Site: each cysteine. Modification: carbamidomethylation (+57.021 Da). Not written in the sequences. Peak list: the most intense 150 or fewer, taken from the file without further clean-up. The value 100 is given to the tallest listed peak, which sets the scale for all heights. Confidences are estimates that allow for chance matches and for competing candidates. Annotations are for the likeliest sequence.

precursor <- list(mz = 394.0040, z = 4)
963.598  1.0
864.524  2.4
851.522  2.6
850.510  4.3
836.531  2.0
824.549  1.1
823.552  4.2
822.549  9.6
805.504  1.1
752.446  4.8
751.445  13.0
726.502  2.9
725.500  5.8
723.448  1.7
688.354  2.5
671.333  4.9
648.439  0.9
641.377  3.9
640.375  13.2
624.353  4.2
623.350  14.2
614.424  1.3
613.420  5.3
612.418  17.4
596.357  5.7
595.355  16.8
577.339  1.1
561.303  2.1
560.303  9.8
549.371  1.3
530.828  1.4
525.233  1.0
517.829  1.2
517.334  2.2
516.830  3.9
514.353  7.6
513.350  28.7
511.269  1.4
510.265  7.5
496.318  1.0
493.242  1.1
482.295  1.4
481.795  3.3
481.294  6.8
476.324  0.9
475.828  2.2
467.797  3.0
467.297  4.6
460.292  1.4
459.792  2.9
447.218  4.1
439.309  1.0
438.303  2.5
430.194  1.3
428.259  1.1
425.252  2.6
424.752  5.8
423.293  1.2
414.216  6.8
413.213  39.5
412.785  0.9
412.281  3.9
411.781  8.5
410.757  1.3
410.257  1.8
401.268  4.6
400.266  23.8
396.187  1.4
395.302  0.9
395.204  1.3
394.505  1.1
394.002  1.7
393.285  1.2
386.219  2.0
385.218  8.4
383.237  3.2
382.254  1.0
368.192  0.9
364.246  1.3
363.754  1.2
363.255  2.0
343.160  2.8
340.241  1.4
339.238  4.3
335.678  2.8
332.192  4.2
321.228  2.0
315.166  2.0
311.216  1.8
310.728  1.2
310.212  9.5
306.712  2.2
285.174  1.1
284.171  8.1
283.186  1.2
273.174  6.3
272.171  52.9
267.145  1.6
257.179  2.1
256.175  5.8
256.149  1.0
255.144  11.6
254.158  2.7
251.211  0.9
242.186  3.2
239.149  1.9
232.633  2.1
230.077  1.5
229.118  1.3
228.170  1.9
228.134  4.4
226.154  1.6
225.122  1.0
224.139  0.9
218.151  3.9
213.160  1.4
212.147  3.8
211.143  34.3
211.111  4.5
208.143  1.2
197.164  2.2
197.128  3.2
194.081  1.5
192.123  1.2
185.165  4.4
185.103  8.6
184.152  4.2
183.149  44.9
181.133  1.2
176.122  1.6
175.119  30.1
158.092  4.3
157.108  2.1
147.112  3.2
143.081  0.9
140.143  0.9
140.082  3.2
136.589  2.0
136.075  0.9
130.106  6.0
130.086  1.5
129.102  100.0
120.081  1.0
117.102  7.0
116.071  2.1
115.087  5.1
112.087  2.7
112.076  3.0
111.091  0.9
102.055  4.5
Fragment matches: 175.119 [y1], 272.171 [y2], 136.589 [y2²⁺], 400.266 [y3], 513.350 [y4], 612.418 [y5], 306.712 [y5²⁺], 725.500 [y6], 363.255 [y6²⁺], 822.549 [y7], 411.781 [y7²⁺], 475.828 [y8²⁺], 185.103 [b1], 284.171 [b2], 413.213 [b3], 510.265 [b4], 623.350 [b5], 751.445 [b6], 424.752 [b7²⁺], 481.294 [b8²⁺], 530.828 [b9²⁺], 158.092 [y1-NH3], 254.158 [y2-H2O], 255.144 [y2-NH3], 382.254 [y3-H2O], 383.237 [y3-NH3], 192.123 [y3-NH3²⁺], 496.318 [y4-NH3], 267.145 [b2-NH3], 396.187 [b3-NH3], 493.242 [b4-NH3], 157.108 [a1], 256.175 [a2], 385.218 [a3], 595.355 [a5], 723.448 [a6], 394.002 [parent⁴⁺], 183.149 [internal PL-CO], 185.165 [internal LV-CO], 211.143 [internal PL], 213.160 [internal LV], 226.154 [internal KP], 229.118 [internal VE], 242.186 [internal LK], 310.212 [internal PLV], 339.238 [internal PLK], 423.293 [internal PLVI], 438.303 [internal KPLV], 549.371 [internal PLKPL], 648.439 [internal PLKPLV], 102.055 [immonium E], 112.087 [immonium R-NH3], 176.122 [y1 isotope], 184.152 [internal PL-CO isotope], 212.147 [internal PL isotope], 256.149 [y2-NH3 isotope], 257.179 [a2 isotope], 273.174 [y2 isotope], 285.174 [b2 isotope], 311.216 [internal PLV isotope], 340.241 [internal PLK isotope], 363.754 [y6²⁺ isotope], 386.219 [a3 isotope], 401.268 [y3 isotope], 412.281 [y7²⁺ isotope], 412.785 [y7²⁺ 2nd isotope], 414.216 [b3 isotope], 425.252 [b7²⁺ isotope], 439.309 [internal KPLV isotope], 481.795 [b8²⁺ isotope], 482.295 [b8²⁺ 2nd isotope], 511.269 [b4 isotope], 514.353 [y4 isotope], 596.357 [a5 isotope], 613.420 [y5 isotope], 614.424 [y5 2nd isotope], 624.353 [b5 isotope], 726.502 [y6 isotope], 752.446 [b6 isotope], 823.552 [y7 isotope], 824.549 [y7 2nd isotope]
Peptide call: (+27.99)-RVEPLKPLVIKPR
Confidence: probable
PTMs: formylation on the N-terminus
Formula: C73H129N21O17
Calculated monoisotopic mass: 1571.9875 Da
Mass error: -0.4 ppm
Backbone bonds with an ion: 12 of 12
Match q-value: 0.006
Neutral mass: 1571.987 Da
Residues the ladder does not order: none

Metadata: Cleaved with trypsin. The instrument in this experiment was Q Exactive.